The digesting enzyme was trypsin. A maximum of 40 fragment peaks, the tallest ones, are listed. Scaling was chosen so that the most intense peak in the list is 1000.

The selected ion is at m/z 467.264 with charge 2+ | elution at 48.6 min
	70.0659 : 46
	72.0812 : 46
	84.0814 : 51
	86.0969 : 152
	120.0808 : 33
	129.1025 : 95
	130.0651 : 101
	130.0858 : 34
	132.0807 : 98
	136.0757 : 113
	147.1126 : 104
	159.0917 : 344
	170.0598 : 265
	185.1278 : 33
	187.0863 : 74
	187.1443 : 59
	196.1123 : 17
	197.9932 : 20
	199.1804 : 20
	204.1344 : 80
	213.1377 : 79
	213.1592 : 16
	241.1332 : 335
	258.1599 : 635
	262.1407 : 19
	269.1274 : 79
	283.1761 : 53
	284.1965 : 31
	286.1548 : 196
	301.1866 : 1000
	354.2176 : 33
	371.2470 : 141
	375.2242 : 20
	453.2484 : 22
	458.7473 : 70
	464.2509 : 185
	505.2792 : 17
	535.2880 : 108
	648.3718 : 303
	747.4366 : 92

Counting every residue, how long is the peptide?
Residues: 8.

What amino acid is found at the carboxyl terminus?
The residue is lysine (K).

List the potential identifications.
WVIAYPGK
Assignment confidence: 0.99

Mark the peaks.
70.0659 is P immonium, 72.0812 is V immonium, 84.0814 is K-NH3 immonium, 86.0969 is L/I immonium, 129.1025 is y1-H2O, 130.0858 is y1-NH3, 136.0757 is Y immonium, 147.1126 is y1, 159.0917 is W immonium, 185.1278 is IA internal, 204.1344 is y2, 213.1592 is VI internal, 258.1599 is a2, 283.1761 is y3-H2O, 284.1965 is VIA internal, 286.1548 is b2, 301.1866 is y3, 371.2470 is a3, 458.7473 is prec-NH3++, 464.2509 is y4, 535.2880 is y5, 648.3718 is y6, 747.4366 is y7

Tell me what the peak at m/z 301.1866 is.
The ion observed at m/z 301.1866 is y3. It represents the last 3 residues (PGK), charge 1+.

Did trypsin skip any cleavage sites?
There are none.

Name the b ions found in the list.
b2.